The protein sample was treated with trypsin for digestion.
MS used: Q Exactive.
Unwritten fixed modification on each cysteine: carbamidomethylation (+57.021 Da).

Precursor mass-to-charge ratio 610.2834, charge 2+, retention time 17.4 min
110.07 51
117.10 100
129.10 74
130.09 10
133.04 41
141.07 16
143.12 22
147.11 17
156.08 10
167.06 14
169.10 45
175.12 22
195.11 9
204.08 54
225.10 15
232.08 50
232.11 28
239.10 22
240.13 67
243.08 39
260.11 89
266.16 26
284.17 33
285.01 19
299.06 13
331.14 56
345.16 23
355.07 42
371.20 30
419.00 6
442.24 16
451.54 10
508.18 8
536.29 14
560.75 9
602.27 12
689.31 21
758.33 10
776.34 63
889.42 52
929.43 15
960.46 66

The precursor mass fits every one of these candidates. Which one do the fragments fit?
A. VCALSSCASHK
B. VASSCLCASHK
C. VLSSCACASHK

Answer: A
Matched ions (b and y): 13 for A, 6 for B and 6 for C.

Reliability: confident
Fragment annotation: 110.07 immonium H | 129.10 y(1)-H2O | 130.09 y(1)-NH3 | 133.04 immonium C(cam) | 147.11 y(1) | 204.08 internal CA-CO | 225.10 internal SH | 232.08 internal CA | 232.11 a(2) | 260.11 b(2) | 266.16 y(2)-H2O | 284.17 y(2) | 331.14 b(3) | 345.16 y(6)^2 | 371.20 y(3) | 442.24 y(4) | 560.75 y(10)^2 | 602.27 y(5) | 689.31 y(6) | 758.33 y(7)-H2O | 776.34 y(7) | 889.42 y(8) | 960.46 y(9)